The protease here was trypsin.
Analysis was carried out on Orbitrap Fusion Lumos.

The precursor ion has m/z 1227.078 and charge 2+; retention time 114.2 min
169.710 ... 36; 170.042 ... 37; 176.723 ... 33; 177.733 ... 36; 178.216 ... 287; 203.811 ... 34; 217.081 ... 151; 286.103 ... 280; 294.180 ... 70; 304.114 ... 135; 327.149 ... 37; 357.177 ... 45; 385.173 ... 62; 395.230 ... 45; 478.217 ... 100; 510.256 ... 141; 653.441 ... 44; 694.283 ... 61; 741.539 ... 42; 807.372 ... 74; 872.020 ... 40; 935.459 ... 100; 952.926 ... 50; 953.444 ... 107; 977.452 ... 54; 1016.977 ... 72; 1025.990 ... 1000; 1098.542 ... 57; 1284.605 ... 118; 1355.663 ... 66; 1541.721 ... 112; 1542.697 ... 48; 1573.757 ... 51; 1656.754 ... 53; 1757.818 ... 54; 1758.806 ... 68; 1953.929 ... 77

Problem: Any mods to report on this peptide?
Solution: No modifications to list.

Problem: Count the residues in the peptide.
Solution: It has 21 residues.

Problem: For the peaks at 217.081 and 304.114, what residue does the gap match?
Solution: The spacing of 87.033 matches serine (S), whose residue mass is 87.032.

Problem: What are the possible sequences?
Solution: SESVPPVTDWAWYKITDSEDK - 99%

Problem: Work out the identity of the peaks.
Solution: [(217.081, "b2+"), (286.103, "b3-H2O+"), (294.180, "internal VPP"), (304.114, "b3+"), (385.173, "b4-H2O+"), (395.230, "internal PPVT"), (478.217, "y4+"), (510.256, "internal PPVTD"), (694.283, "y6+"), (807.372, "y7+"), (935.459, "y8+"), (977.452, "y16++"), (1016.977, "y17-H2O++"), (1025.990, "y17++"), (1098.542, "y9+"), (1284.605, "y10+"), (1355.663, "y11+"), (1541.721, "y12+"), (1656.754, "y13+"), (1757.818, "y14+"), (1758.806, "y14+ isotope"), (1953.929, "y16+")]